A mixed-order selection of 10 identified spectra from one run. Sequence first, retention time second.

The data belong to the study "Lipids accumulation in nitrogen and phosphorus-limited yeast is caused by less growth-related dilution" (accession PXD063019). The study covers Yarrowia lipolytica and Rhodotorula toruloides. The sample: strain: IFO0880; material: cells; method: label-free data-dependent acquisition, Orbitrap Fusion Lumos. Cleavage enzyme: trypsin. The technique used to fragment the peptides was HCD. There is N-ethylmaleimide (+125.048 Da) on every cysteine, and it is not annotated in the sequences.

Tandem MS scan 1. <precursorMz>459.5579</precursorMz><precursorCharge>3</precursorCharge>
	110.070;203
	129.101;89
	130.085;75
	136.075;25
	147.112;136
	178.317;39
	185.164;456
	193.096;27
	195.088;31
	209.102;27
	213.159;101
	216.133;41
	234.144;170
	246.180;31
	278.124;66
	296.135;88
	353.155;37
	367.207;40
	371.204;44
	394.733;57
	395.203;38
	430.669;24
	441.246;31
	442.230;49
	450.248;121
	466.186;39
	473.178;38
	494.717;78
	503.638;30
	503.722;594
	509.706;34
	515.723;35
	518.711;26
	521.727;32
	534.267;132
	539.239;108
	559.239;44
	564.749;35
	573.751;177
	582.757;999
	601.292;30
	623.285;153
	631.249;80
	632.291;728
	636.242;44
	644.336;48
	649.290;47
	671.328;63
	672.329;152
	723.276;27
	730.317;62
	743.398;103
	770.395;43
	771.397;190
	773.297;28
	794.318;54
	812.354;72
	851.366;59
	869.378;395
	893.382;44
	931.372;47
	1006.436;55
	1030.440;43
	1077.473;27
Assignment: IVSAHGYDYHSK
Confidence: 99%
Ion assignments: 110.070 is imm. H | 129.101 is y1-H2O | 130.085 is y1-NH3 | 136.075 is imm. Y | 147.112 is y1 | 185.164 is a2 | 195.088 is internal-HG | 209.102 is internal-AH | 213.159 is b2 | 216.133 is y2-H2O | 234.144 is y2 | 278.124 is internal-SAH-H2O | 296.135 is internal-SAH | 353.155 is internal-SAHG | 371.204 is y3 | 395.203 is internal-VSAH | 473.178 is internal-HGYD | 494.717 is y8-H2O++ | 503.722 is y8++ | 534.267 is y4 | 539.239 is y9++ | 573.751 is y10-H2O++ | 582.757 is y10++ | 623.285 is y11-H2O++ | 632.291 is y11++ | 649.290 is y5 | 812.354 is y6 | 851.366 is y7-H2O | 869.378 is y7 | 1006.436 is y8 | 1077.473 is y9
Elution time: 19.0 minutes

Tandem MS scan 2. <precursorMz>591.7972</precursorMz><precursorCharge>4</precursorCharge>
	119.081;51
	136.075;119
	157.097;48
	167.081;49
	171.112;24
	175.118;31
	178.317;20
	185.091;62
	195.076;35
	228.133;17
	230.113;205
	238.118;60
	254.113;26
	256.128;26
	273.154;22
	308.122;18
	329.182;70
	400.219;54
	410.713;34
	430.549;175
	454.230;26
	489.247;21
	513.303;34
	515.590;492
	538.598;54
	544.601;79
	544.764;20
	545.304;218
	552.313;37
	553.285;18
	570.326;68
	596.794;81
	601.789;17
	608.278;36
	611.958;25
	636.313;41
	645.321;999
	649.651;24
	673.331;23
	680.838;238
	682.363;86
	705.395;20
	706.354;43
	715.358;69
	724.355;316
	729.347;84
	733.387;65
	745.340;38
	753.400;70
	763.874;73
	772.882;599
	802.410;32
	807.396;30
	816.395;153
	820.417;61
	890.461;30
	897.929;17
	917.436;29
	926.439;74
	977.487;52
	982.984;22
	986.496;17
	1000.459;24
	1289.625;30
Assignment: TQVALGYSPSAPSQSHAHPSSVR
Confidence: 99%
Ion assignments: 136.075 is imm. Y | 157.097 is internal-SP-CO | 167.081 is internal-SP-H2O | 171.112 is internal-VA | 175.118 is y1 | 185.091 is internal-SP | 228.133 is internal-QV | 230.113 is b2 | 238.118 is internal-PSA-H2O | 256.128 is internal-PSA | 273.154 is y5++ | 308.122 is internal-GYS | 329.182 is b3 | 400.219 is b4 | 430.549 is y12+++ | 454.230 is y13+++ | 489.247 is y9++ | 513.303 is b5 | 515.590 is y15+++ | 544.601 is y16+++ | 544.764 is y10-NH3++ | 545.304 is y5 | 552.313 is b6-H2O | 570.326 is b6 | 596.794 is y11++ | 608.278 is internal-PSQSHA | 636.313 is y12-H2O++ | 645.321 is y12++ | 680.838 is y13++ | 682.363 is y6 | 705.395 is a7 | 724.355 is y14++ | 733.387 is b7 | 753.400 is y7 | 763.874 is y15-H2O++ | 772.882 is y15++ | 802.410 is b8-H2O | 807.396 is y16-H2O++ | 816.395 is y16++ | 820.417 is b8 | 890.461 is y8 | 897.929 is y17++ | 917.436 is y18-H2O++ | 926.439 is y18++ | 977.487 is y9 | 982.984 is y19++ | 986.496 is b10-H2O | 1289.625 is y12
Elution time: 34.5 minutes

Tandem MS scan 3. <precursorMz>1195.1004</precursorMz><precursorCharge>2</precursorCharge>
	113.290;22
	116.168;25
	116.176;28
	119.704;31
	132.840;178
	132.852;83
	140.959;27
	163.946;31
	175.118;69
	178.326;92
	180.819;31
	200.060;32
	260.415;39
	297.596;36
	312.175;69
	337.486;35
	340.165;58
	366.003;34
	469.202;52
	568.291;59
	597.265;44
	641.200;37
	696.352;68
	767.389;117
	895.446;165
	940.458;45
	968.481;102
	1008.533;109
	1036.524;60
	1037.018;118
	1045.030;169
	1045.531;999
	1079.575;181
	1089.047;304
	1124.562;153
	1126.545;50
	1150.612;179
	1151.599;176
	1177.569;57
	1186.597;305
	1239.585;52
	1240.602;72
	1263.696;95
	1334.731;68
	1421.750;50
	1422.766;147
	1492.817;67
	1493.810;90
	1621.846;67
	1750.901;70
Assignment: AAASPGGQEQASALAALQAQQQHR
Confidence: 99%
Ion assignments: 175.118 is y1 | 312.175 is y2 | 469.202 is internal-PGGQE | 568.291 is y4 | 597.265 is internal-PGGQEQ | 696.352 is y5 | 767.389 is y6 | 895.446 is y7 | 1008.533 is y8 | 1036.524 is y20-NH3++ | 1037.018 is y20-NH3++ 13C | 1045.030 is y20++ | 1079.575 is y9 | 1150.612 is y10 | 1186.597 is parent-NH3++ | 1239.585 is b14 | 1263.696 is y11 | 1334.731 is y12 | 1421.750 is y13 | 1492.817 is y14 | 1493.810 is y14 13C
Elution time: 47.1 minutes

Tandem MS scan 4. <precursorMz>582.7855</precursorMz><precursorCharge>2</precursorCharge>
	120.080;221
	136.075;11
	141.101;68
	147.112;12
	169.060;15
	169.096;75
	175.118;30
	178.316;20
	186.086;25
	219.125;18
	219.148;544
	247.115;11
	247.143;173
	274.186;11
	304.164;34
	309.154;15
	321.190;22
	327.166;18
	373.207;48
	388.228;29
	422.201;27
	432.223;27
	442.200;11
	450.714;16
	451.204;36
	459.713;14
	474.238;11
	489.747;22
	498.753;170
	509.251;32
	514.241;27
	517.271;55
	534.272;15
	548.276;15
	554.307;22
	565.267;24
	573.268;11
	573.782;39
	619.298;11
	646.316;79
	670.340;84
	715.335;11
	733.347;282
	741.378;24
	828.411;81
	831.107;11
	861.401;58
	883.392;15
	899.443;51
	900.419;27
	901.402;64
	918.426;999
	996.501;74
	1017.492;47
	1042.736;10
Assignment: FVGQSEENVR
Confidence: 99%
Ion assignments: 120.080 is imm. F | 175.118 is y1 | 186.086 is internal-GQ | 219.148 is a2 | 247.143 is b2 | 274.186 is y2 | 304.164 is b3 | 388.228 is y3 | 422.201 is y7-H2O++ | 432.223 is b4 | 450.714 is y8-H2O++ | 451.204 is y8-NH3++ | 459.713 is y8++ | 509.251 is y9++ | 517.271 is y4 | 573.782 is parent-H2O++ | 646.316 is y5 | 715.335 is y6-H2O | 733.347 is y6 | 861.401 is y7 | 900.419 is y8-H2O | 901.402 is y8-NH3 | 918.426 is y8 | 1017.492 is y9
Elution time: 25.8 minutes

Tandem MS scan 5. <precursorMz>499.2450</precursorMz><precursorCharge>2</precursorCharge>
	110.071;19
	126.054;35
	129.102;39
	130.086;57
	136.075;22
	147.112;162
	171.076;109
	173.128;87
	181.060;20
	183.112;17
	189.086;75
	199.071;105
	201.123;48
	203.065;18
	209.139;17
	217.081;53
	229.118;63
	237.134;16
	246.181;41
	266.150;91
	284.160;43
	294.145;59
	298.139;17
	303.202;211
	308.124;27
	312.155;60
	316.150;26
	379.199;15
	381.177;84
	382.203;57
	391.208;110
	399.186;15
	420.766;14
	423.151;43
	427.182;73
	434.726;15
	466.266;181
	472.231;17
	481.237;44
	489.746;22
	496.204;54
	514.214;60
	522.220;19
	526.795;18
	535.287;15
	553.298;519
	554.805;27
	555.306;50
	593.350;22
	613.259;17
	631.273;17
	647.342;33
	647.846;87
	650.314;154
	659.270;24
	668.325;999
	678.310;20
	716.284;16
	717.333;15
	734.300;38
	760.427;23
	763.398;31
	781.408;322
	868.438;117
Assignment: ESLDSYGVK
Confidence: 99%
Ion assignments: 129.102 is y1-H2O | 130.086 is y1-NH3 | 136.075 is imm. Y | 147.112 is y1 | 173.128 is internal-SL-CO | 183.112 is internal-SL-H2O | 189.086 is a2 | 199.071 is b2-H2O | 201.123 is internal-SL | 203.065 is internal-DS | 217.081 is b2 | 229.118 is internal-LD | 246.181 is y2 | 298.139 is internal-SLD-H2O | 303.202 is y3 | 308.124 is internal-SYG | 312.155 is b3-H2O | 316.150 is internal-SLD | 382.203 is y7-H2O++ | 391.208 is y7++ | 423.151 is internal-DSYG | 427.182 is b4-H2O | 434.726 is y8++ | 466.266 is y4 | 514.214 is b5-H2O | 535.287 is y5-H2O | 553.298 is y5 | 650.314 is y6-H2O | 668.325 is y6 | 734.300 is b7-H2O | 763.398 is y7-H2O | 781.408 is y7 | 868.438 is y8
Elution time: 33.5 minutes

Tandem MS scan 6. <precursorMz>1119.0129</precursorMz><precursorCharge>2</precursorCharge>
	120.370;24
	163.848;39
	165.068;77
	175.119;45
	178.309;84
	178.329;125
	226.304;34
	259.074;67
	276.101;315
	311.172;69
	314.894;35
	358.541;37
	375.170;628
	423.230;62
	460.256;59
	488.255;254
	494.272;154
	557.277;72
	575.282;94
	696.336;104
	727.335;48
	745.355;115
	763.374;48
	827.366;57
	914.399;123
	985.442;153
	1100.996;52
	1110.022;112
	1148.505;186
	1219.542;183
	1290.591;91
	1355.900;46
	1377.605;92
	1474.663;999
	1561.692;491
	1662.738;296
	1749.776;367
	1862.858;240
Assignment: M(+15.99)QVLSTSPSAAYASMSDAFTR
Confidence: 99%
Ion assignments: 175.119 is y1 | 259.074 is b2-NH3 | 276.101 is b2 | 311.172 is b3-CH4SO | 375.170 is b3 | 423.230 is y3 | 460.256 is a4 | 488.255 is b4 | 494.272 is y4 | 557.277 is b5-H2O | 575.282 is b5 | 696.336 is y6 | 745.355 is b7-H2O | 763.374 is b7 | 827.366 is y7 | 914.399 is y8 | 985.442 is y9 | 1110.022 is parent-H2O++ | 1148.505 is y10 | 1219.542 is y11 | 1290.591 is y12 | 1377.605 is y13 | 1474.663 is y14 | 1561.692 is y15 | 1662.738 is y16 | 1749.776 is y17 | 1862.858 is y18
Elution time: 71.6 minutes

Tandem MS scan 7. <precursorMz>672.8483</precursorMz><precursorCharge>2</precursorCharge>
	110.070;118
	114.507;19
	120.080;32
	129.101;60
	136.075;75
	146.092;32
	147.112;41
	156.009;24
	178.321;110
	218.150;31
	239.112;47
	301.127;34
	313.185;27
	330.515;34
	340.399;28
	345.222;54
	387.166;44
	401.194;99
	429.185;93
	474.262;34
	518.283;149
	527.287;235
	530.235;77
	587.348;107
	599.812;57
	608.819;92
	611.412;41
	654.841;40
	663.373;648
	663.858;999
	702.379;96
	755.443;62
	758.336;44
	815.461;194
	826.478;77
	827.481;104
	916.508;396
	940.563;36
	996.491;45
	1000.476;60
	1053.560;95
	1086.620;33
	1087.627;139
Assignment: GAYHTLDLEIGR
Confidence: 99%
Ion assignments: 110.070 is imm. H | 136.075 is imm. Y | 239.112 is internal-HT | 301.127 is internal-YH | 345.222 is y3 | 401.194 is a4 | 429.185 is b4 | 474.262 is y4 | 518.283 is y9-H2O++ | 527.287 is y9++ | 530.235 is b5 | 587.348 is y5 | 599.812 is y10-H2O++ | 608.819 is y10++ | 702.379 is y6 | 758.336 is b7 | 815.461 is y7 | 916.508 is y8 | 1000.476 is b9 | 1053.560 is y9
Elution time: 52.4 minutes

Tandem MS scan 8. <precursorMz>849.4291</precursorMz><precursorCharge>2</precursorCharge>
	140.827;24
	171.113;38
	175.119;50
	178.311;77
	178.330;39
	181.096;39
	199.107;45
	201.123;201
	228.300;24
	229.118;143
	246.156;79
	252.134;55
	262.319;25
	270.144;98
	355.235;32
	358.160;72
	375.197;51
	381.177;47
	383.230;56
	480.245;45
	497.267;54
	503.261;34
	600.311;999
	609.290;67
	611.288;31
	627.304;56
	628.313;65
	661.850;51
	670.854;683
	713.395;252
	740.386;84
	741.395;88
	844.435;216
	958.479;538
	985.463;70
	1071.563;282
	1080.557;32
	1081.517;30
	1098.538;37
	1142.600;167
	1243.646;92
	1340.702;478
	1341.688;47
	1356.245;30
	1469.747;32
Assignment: DLEPTALNMIPQEAR
Confidence: 99%
Ion assignments: 171.113 is internal-PT-CO | 175.119 is y1 | 181.096 is internal-PT-H2O | 199.107 is internal-PT | 201.123 is a2 | 229.118 is b2 | 246.156 is y2 | 252.134 is internal-PTA-H2O | 270.144 is internal-PTA | 358.160 is b3 | 375.197 is y3 | 383.230 is internal-PTAL | 503.261 is y4 | 600.311 is y5 | 609.290 is b6-H2O | 627.304 is b6 | 628.313 is internal-PTALNM | 661.850 is y12-H2O++ | 670.854 is y12++ | 713.395 is y6 | 740.386 is b7 | 844.435 is y7 | 958.479 is y8 | 985.463 is b9 | 1071.563 is y9 | 1081.517 is b10-NH3 | 1142.600 is y10 | 1243.646 is y11 | 1340.702 is y12 | 1469.747 is y13
Elution time: 73.3 minutes

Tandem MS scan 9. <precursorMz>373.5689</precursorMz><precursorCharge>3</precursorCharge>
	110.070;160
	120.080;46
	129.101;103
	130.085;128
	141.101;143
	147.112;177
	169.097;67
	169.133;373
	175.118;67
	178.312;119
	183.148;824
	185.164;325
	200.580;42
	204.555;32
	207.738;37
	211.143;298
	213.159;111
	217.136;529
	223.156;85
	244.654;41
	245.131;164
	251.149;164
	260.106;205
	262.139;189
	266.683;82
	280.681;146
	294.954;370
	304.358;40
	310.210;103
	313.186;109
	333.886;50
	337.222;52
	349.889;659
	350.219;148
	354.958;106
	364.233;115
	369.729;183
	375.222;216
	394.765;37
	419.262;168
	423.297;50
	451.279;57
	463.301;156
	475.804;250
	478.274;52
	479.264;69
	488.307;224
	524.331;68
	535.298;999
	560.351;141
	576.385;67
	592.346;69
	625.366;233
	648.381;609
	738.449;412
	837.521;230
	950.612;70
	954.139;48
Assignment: APLVLHILDK
Confidence: 99%
Ion assignments: 110.070 is imm. H | 129.101 is y1-H2O | 130.085 is y1-NH3 | 141.101 is a2 | 147.112 is y1 | 169.097 is b2 | 244.654 is y4++ | 262.139 is y2 | 310.210 is internal-PLV | 313.186 is y5++ | 349.889 is y9+++ | 350.219 is internal-VLH | 364.233 is internal-LHI | 369.729 is y6++ | 375.222 is y3 | 419.262 is y7++ | 423.297 is internal-PLVL | 463.301 is internal-LVLH | 475.804 is y8++ | 479.264 is internal-HILD | 488.307 is y4 | 524.331 is y9++ | 560.351 is internal-PLVLH | 625.366 is y5 | 738.449 is y6 | 837.521 is y7
Elution time: 64.4 minutes

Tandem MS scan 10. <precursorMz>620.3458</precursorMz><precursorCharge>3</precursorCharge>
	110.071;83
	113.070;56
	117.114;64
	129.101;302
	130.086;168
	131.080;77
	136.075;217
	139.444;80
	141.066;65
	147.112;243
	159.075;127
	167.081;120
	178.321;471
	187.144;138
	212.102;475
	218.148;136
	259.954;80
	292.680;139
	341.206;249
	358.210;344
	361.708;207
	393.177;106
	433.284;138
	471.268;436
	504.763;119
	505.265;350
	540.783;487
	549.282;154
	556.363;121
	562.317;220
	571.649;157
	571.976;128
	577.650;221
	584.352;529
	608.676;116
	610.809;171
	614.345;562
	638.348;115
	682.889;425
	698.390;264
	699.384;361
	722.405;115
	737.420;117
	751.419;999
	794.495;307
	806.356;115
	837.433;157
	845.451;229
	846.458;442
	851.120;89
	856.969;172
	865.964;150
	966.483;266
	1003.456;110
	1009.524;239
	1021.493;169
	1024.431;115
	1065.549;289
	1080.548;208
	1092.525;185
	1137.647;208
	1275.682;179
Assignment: RTNVIPIVEDARHPNK
Confidence: 99%
Ion assignments: 110.071 is imm. H | 129.101 is y1-H2O | 130.086 is y1-NH3 | 131.080 is y2++ | 147.112 is y1 | 212.102 is internal-PN | 292.680 is b5++ | 341.206 is b6++ | 358.210 is y3 | 361.708 is y6++ | 471.268 is b4 | 505.265 is internal-RHPN | 556.363 is a5 | 584.352 is b5 | 614.345 is parent-H2O+++ | 638.348 is y11++ | 682.889 is b12++ | 722.405 is y6 | 751.419 is b13++ | 794.495 is b7 | 837.433 is y7 | 856.969 is b15++ | 966.483 is y8 | 1065.549 is y9 | 1137.647 is b10 | 1275.682 is y11
Probable co-eluting peptide: ASAYFHETLAK (2+, m/z 619.31): 393.177 is b4 | 698.390 is y6 | 806.356 is b7 | 845.451 is y7
Elution time: 35.2 minutes